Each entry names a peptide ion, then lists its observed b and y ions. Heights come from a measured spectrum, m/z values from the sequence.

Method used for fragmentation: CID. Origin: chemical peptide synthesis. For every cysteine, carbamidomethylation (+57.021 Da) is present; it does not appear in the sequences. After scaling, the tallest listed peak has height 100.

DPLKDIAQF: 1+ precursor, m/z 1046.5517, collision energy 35
[931.525,100%] <y8>
[881.473,42%] <b8>
[834.472,7%] <y7>
[753.414,29%] <b7>
[721.388,13%] <y6>
[682.377,23%] <b6>
[593.293,1%] <y5>
[569.293,7%] <b5>
[478.266,1%] <y4>
[454.266,8%] <b4>
[365.182,1%] <y3>
[326.171,3%] <b3>
[294.145,1%] <y2>

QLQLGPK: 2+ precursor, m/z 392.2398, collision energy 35
[655.414,1%] <y6>
[637.367,1%] <b6>
[542.330,13%] <y5>
[540.314,1%] <b5>
[483.293,1%] <b4>
[414.271,31%] <y4>
[370.208,2%] <b3>
[328.211,1%] <y6++>
[301.187,100%] <y3>
[271.668,4%] <y5++>
[244.166,8%] <y2>
[242.150,4%] <b2>
[147.113,1%] <y1>

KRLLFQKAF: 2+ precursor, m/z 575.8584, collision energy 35
[1022.615,1%] <y8>
[985.631,2%] <b8>
[914.593,5%] <b7>
[866.513,1%] <y7>
[786.498,16%] <b6>
[753.429,1%] <y6>
[658.440,9%] <b5>
[640.345,3%] <y5>
[511.811,10%] <y8++>
[511.371,10%] <b4>
[493.319,100%] <b8++>
[493.277,100%] <y4>
[457.800,45%] <b7++>
[433.760,1%] <y7++>
[398.287,1%] <b3>
[377.218,2%] <y6++>
[365.218,5%] <y3>
[285.203,3%] <b2>
[256.189,1%] <b4++>
[247.142,10%] <y4++>
[237.123,2%] <y2>
[166.086,1%] <y1>

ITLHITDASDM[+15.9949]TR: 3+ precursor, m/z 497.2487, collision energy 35
[1067.537,1%] <b10>
[1025.457,1%] <y9>
[952.510,5%] <b9>
[912.373,4%] <y8>
[865.478,29%] <b8>
[811.325,15%] <y7>
[794.441,24%] <b7>
[696.298,17%] <y6>
[688.827,42%] <y12++>
[679.414,23%] <b6>
[658.314,2%] <b12++>
[638.304,100%] <y11++>
[625.261,84%] <y5>
[607.790,18%] <b11++>
[581.761,4%] <y10++>
[578.366,9%] <b5>
[538.229,80%] <y4>
[534.272,19%] <b10++>
[513.232,3%] <y9++>
[476.759,25%] <b9++>
[465.282,11%] <b4>
[456.690,10%] <y8++>
[433.243,43%] <b8++>
[423.202,31%] <y3>
[406.166,8%] <y7++>
[397.724,29%] <b7++>
[348.653,20%] <y6++>
[340.211,17%] <b6++>
[328.223,1%] <b3>
[313.134,43%] <y5++>
[289.687,2%] <b5++>
[276.167,17%] <y2>
[269.618,15%] <y4++>
[233.145,1%] <b4++>
[215.139,20%] <b2>
[212.105,1%] <y3++>
[175.119,7%] <y1>

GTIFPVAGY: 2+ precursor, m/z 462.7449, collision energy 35
[867.461,1%] <y8>
[766.413,1%] <y7>
[743.409,88%] <b8>
[686.387,16%] <b7>
[653.329,1%] <y6>
[615.350,100%] <b6>
[516.282,30%] <b5>
[506.261,1%] <y5>
[419.229,6%] <b4>
[409.208,41%] <y4>
[310.140,80%] <y3>
[272.160,1%] <b3>
[239.103,3%] <y2>
[182.081,88%] <y1>
[159.076,1%] <b2>

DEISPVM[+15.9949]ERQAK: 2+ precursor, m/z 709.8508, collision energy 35
[1272.589,13%] <b11>
[1201.552,6%] <b10>
[1174.625,4%] <y10>
[1073.493,3%] <b9>
[1061.541,40%] <y9>
[974.509,67%] <y8>
[917.392,8%] <b8>
[877.456,4%] <y7>
[788.349,3%] <b7>
[778.388,13%] <y6>
[652.337,100%] <y11++>
[641.314,5%] <b6>
[636.798,6%] <b11++>
[631.352,10%] <y5>
[601.280,1%] <b10++>
[587.816,69%] <y10++>
[542.246,2%] <b5>
[537.250,1%] <b9++>
[531.274,70%] <y9++>
[502.310,29%] <y4>
[487.758,48%] <y8++>
[445.193,16%] <b4>
[439.232,1%] <y7++>
[389.697,1%] <y6++>
[358.161,13%] <b3>
[346.208,2%] <y3>
[245.077,26%] <b2>
[218.150,2%] <y2>